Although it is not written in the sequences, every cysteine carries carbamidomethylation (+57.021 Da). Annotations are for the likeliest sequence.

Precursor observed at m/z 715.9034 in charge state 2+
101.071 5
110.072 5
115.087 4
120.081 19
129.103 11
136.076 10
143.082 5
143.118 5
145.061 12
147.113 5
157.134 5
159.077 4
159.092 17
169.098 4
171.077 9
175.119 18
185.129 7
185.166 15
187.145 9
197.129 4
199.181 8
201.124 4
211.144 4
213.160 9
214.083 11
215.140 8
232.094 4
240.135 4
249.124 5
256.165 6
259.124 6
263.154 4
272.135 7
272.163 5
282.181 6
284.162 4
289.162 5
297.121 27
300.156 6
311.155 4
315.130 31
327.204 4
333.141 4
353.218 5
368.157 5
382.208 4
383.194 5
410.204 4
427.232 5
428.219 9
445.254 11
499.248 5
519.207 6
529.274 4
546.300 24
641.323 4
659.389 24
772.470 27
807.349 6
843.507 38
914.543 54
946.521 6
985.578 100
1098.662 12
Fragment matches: int AA-CO 115.087 | int AA 143.082 | b2 145.061 | int IA-CO 157.134 | int TG 159.077 | y1 175.119 | int IA 185.129 | int TI-CO 187.145 | int TI-H2O 197.129 | b3-H2O 214.083 | int TI 215.140 | b3 232.094 | int IAA 256.165 | y2-NH3 272.135 | int LTG 272.163 | y2 289.162 | b4-H2O 315.130 | int IAAA 327.204 | b4 333.141 | b5-H2O 428.219 | y4 445.254 | b6-H2O 499.248 | y5-NH3 529.274 | y5 546.300 | b8-H2O 641.323 | y6 659.389 | y7 772.470 | y8 843.507 | y9 914.543 | y10 985.578 | y11 1098.662
Putative peptide: SGSTIAAALLTGVNR, high, 99%
Mods: none | Chemical formula: C60H107N19O21 | Error: +2.3 ppm | Share of listed intensity explained: 66% | Protein: Undecaprenyl-diphosphatase (uppP, A0AA87TFW6) | Protein positions: 167-181 | Measured neutral mass: 1429.792 Da

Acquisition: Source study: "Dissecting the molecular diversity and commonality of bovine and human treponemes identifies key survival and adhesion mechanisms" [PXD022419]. The sample: material: cell pellet. The proteins were cleaved with trypsin. The peptides were measured on Q Exactive.